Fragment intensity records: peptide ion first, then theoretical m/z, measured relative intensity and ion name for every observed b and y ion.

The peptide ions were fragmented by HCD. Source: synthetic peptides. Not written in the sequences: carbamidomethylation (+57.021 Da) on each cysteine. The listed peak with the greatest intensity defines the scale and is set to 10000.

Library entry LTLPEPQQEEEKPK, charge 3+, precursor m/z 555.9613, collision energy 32
147.113 | 300 y1
215.139 | 2500 b2
244.166 | 2400 y2
372.261 | 700 y3
501.303 | 400 y4
508.256 | 200 y8++
554.318 | 200 b5
556.783 | 10000 y9++
621.304 | 400 y10++
630.346 | 800 y5
669.830 | 6401 y11++
726.372 | 2200 y12++
759.388 | 900 y6
760.386 | 200 b13++
776.896 | 200 y13++
887.447 | 1000 y7
1015.505 | 200 y8
1112.558 | 3000 y9
1241.601 | 200 y10
1338.654 | 300 y11

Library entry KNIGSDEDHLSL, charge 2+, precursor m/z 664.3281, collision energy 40
110.071 | 10000 imm H
132.102 | 300 y1
219.134 | 1000 y2
243.145 | 1300 b2
356.229 | 1000 b3
413.251 | 200 b4
469.277 | 600 y4
498.723 | 1300 b9++
500.283 | 200 b5
584.304 | 100 y5
615.310 | 500 b6
744.352 | 300 b7
859.379 | 3201 b8
972.427 | 400 y9
996.438 | 700 b9
1085.511 | 100 y10
1199.554 | 200 y11

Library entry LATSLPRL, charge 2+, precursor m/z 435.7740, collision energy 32
132.102 | 200 y1
185.128 | 2900 b2
249.674 | 100 y4++
286.176 | 300 b3
288.203 | 200 y2
370.227 | 2100 b7++
385.256 | 4700 y3
498.340 | 2100 y4
585.372 | 4600 y5
686.420 | 10000 y6
739.446 | 1600 b7
757.457 | 4900 y7

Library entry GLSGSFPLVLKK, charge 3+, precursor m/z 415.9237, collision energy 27
147.113 | 1100 y1
171.113 | 3601 b2
244.184 | 300 y4++
258.145 | 300 b3
275.208 | 1600 y2
349.252 | 3501 y6++
388.292 | 2300 y3
422.786 | 1899 y7++
466.302 | 900 y8++
487.360 | 2900 y4
494.813 | 1801 y9++
538.329 | 6401 y10++
549.267 | 100 b6
600.444 | 1400 y5
697.497 | 10000 y6
844.565 | 1300 y7
931.598 | 700 y8
988.619 | 200 y9

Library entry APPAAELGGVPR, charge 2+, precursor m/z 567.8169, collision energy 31
169.097 | 2500 b2
266.150 | 600 b3
272.172 | 400 y2
337.187 | 600 b4
408.224 | 300 b5
428.262 | 200 y4
483.772 | 1500 y10++
485.283 | 1100 y5
532.298 | 6802 y11++
537.267 | 200 b6
598.367 | 1000 y6
650.351 | 200 b7
727.410 | 900 y7
798.447 | 1400 y8
869.484 | 1200 y9
966.537 | 10000 y10

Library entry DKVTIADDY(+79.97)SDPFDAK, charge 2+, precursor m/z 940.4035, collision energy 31
147.113 | 1600 y1
218.150 | 2100 y2
244.129 | 2200 b2
333.177 | 1000 y3
343.198 | 2300 b3
444.245 | 1100 b4
557.329 | 1400 b5
577.298 | 10000 y5
628.366 | 400 b6
692.325 | 500 y6
743.393 | 500 b7
1022.387 | 500 y8
1137.414 | 1300 y9
1252.441 | 1801 y10
1303.509 | 2600 b11
1323.478 | 4399 y11
1436.562 | 900 y12
1537.609 | 1801 y13

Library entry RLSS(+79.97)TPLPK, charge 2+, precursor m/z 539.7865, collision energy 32
147.113 | 900 y1
244.166 | 10000 y2
270.192 | 300 b2
357.250 | 100 y3
361.665 | 100 b6++
454.302 | 500 y4
555.350 | 400 y5
625.271 | 400 b5
835.407 | 2800 b7

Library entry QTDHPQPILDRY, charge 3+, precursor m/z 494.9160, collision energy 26
182.081 | 200 y1
230.114 | 200 b2
283.650 | 300 y4++
338.182 | 800 y2
354.159 | 900 b6++
388.719 | 4600 y6++
402.685 | 100 b7++
453.209 | 1801 y3
482.199 | 900 b4
501.274 | 3301 y8++
566.293 | 9902 y4
569.804 | 200 y9++
579.252 | 2100 b5
627.317 | 900 y10++
677.841 | 1899 y11++
679.377 | 1400 y5
707.311 | 900 b6
776.430 | 10000 y6
904.489 | 200 y7
1001.541 | 700 y8

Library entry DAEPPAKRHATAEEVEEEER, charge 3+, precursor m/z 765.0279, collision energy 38
175.119 | 3601 y1
187.071 | 6001 b2
304.162 | 3999 y2
316.114 | 1200 b3
413.167 | 100 b4
433.204 | 1300 y3
510.219 | 100 b5
537.278 | 300 b10++
562.247 | 1899 y4
691.289 | 2200 y5
714.815 | 200 y12++
752.363 | 200 b14++
790.358 | 2000 y6
792.866 | 600 y13++
856.914 | 800 y14++
865.453 | 200 b8
892.432 | 2000 y15++
919.400 | 1600 y7
940.958 | 10000 y16++
989.485 | 7300 y17++
1048.443 | 800 y8
1054.006 | 300 y18++
1119.480 | 900 y9
1220.528 | 700 y10
1291.565 | 400 y11
1428.624 | 200 y12

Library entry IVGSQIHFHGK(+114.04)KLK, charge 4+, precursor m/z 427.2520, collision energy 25
147.113 | 400 y1
213.160 | 1200 b2
260.197 | 200 y2
344.229 | 200 y5++
412.759 | 100 y6++
450.598 | 400 y10+++
479.609 | 1300 y11+++
486.293 | 800 y7++
498.616 | 10000 y12+++
531.639 | 4299 y13+++
554.822 | 2600 y8++
611.364 | 2800 y9++
675.394 | 1500 y10++
687.451 | 500 y5
718.910 | 1700 y11++
723.902 | 200 b12++
747.420 | 4800 y12++
824.510 | 400 y6
971.578 | 200 y7

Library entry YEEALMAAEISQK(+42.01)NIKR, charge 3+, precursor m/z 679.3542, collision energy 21
175.119 | 100 y1
293.113 | 3999 b2
422.156 | 1200 b3
493.193 | 1200 b4
579.336 | 100 y9++
606.277 | 900 b5
614.854 | 1100 y10++
650.373 | 1899 y11++
715.893 | 4199 y12++
737.317 | 200 b6
772.435 | 3401 y13++
807.953 | 2600 y14++
872.475 | 10000 y15++
936.996 | 1100 y16++

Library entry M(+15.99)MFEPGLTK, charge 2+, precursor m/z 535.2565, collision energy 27
147.113 | 800 y1
248.160 | 1100 y2
279.083 | 3899 b2
361.245 | 100 y3
396.219 | 200 y7++
418.266 | 200 y4
426.152 | 1600 b3
515.319 | 7500 y5
555.194 | 1000 b4
644.361 | 2400 y6
791.430 | 10000 y7
822.352 | 300 b7
922.470 | 900 y8

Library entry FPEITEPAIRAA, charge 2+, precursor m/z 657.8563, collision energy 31
245.128 | 2900 b2
299.687 | 300 y6++
317.193 | 600 y3
374.171 | 5000 b3
430.277 | 200 y4
487.255 | 1500 b4
501.314 | 300 y5
577.814 | 200 b10++
584.322 | 5898 y11++
588.303 | 400 b5
598.367 | 10000 y6
613.332 | 200 b11++
717.345 | 700 b6
727.410 | 2800 y7
828.457 | 9302 y8
941.541 | 4199 y9
1070.584 | 3899 y10
1167.637 | 600 y11

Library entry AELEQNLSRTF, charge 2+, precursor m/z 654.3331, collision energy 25
166.086 | 900 y1
201.087 | 9399 b2
267.134 | 3101 y2
314.171 | 4500 b3
423.235 | 2900 y3
433.230 | 1200 y7++
443.214 | 2800 b4
497.751 | 600 y8++
510.267 | 10000 y4
521.270 | 1801 b9++
554.293 | 4199 y9++
571.272 | 1200 b5
571.794 | 1300 b10++
618.815 | 300 y10++
623.351 | 4299 y5
685.315 | 1100 b6
737.394 | 8198 y6
798.399 | 1500 b7
865.453 | 9702 y7
885.431 | 300 b8
994.495 | 7700 y8
1041.532 | 2500 b9
1107.579 | 4299 y9
1142.580 | 400 b10